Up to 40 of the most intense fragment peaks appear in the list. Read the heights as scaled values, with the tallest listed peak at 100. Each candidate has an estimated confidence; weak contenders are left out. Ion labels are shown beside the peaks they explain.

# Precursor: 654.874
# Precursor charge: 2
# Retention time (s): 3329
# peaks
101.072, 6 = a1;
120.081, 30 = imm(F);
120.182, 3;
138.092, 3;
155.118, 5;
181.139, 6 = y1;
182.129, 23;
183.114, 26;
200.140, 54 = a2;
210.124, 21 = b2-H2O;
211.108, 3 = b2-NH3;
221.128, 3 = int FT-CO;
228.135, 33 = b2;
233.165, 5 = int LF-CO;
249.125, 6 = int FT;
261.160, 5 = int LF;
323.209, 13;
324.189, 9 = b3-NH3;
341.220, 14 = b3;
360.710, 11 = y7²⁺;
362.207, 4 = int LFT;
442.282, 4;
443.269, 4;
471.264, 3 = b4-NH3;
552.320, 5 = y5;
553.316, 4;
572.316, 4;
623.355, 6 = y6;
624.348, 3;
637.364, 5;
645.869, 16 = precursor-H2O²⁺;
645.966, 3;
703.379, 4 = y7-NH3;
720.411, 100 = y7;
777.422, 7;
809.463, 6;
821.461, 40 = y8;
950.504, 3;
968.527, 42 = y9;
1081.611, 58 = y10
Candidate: QVLFTPATQAAR(+6.02) (99%)
PTMs: a heavy SILAC label on R12
Chemical formula: C52[13C]6H95N17O17
Monoisotopic mass: 1307.7293 Da
Cleavages seen: 7 of 11
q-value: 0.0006
Protein: E3 ubiquitin-protein ligase UBR4 (UBR4, Q5T4S7)
Location: 4131-4142
Organism: Homo sapiens
Stretches of unproven order: Q1-V2, T8-A11

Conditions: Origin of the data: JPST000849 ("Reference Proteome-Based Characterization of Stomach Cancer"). The sample under study is from Homo sapiens. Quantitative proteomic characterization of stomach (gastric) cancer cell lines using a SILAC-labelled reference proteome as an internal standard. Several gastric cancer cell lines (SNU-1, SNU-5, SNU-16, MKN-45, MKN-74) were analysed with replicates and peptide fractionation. Protease: trypsin. These are HCD spectra acquired on Q Exactive.